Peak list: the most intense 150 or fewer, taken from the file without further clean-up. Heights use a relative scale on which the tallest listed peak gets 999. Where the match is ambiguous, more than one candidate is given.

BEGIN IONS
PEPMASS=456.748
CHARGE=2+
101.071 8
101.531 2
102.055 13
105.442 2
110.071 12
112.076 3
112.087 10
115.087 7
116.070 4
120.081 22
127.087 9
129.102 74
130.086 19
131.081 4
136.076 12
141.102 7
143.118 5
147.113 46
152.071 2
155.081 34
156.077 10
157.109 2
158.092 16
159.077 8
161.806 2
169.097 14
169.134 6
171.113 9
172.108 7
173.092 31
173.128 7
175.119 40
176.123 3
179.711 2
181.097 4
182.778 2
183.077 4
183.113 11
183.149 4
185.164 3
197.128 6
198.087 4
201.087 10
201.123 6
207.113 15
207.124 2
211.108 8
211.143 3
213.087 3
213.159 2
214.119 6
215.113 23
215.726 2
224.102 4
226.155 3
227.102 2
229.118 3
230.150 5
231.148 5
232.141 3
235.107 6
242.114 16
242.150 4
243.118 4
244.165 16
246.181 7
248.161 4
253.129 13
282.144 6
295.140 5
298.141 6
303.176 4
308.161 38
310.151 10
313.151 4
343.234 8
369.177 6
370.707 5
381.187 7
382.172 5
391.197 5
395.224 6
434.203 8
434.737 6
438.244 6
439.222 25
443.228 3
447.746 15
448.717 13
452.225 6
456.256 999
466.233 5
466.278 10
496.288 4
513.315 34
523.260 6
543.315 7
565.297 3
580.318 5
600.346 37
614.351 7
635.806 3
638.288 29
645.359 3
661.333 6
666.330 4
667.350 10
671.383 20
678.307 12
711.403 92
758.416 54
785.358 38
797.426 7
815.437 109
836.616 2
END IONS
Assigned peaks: y1 +R (175.119) | y2 +Q (303.176) | y4 +PI (513.315) | y5 +S (600.346) | y6 +A (671.383) | y7 +S (758.416) | y8 +G (815.437) | b2 +PG (155.081) | b3 +S (242.114) | b4 +A (313.151) | y1-H2O (157.109) | y1-NH3 (158.092) | y4-NH3 (496.288) | y7-H2O++ (370.707) | y8-H2O (797.426) | b3-H2O (224.102) | b4-H2O (295.140) | b5-H2O (382.172) | a2 (127.087) | a3 (214.119) | parent-H2O++ (447.746) | Q immonium (101.071) | R-NH3 immonium (112.087) | y1 isotope (176.123) | b3 isotope (243.118)
Best match: PGSASPIQR
Assignment confidence: 99%
Modifications: none
Explained intensity: 19%
Bond coverage: 7 of 8
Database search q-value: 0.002
Neutral mass: 911.481 Da
Residues the ladder does not order: P6-I7

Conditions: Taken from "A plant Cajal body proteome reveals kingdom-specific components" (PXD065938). The sample is from Nicotiana benthamiana. The peptides result from digestion with trypsin. Multiply charged fragments may be listed at their singly charged m/z, since the data were charge-deconvoluted.